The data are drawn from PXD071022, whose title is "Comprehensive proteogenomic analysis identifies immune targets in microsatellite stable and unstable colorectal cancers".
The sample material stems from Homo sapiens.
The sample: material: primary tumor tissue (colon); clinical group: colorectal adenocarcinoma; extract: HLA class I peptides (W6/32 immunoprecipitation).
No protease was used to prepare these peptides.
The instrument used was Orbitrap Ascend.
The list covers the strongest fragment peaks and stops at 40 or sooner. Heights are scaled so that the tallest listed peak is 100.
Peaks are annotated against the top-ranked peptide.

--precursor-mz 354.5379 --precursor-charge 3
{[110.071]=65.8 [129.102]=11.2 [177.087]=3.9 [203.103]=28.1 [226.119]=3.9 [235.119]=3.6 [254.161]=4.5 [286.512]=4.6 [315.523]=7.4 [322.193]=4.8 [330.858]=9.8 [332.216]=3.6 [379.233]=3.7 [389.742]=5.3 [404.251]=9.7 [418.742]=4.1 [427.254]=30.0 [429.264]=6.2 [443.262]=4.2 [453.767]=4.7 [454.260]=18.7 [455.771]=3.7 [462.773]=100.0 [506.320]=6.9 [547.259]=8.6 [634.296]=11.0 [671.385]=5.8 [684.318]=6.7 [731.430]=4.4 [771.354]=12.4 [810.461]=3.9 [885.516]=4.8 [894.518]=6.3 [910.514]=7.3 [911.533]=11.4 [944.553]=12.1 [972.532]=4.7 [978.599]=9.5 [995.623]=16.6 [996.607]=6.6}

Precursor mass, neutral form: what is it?
1060.592 Da; that is (m/z − 1.00728) times 3.

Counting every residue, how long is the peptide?
It has 9 residues.

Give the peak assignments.
- 177.087: y2 +SA
- 671.385: y6
- 462.773: y8++ +PR
- 235.119: b2 +HP
- 379.233: b6++
- 885.516: b7 +Q
- 443.262: b7++
- 810.461: y7-NH3
- 453.767: y8-H2O++
- 454.260: y8-NH3++
- 322.193: b5-NH3++
- 226.119: internal-PQ
- 254.161: internal-PR
- 110.071: immonium H

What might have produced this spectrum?
HPRLRPQSA
Est. probability: 0.99
Alternative assignments: -

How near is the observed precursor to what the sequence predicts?
m/z (calc) = 354.5369; error = +2.7 ppm.

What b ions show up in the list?
b2, b6 and b7.

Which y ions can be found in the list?
y2, y6 and y8.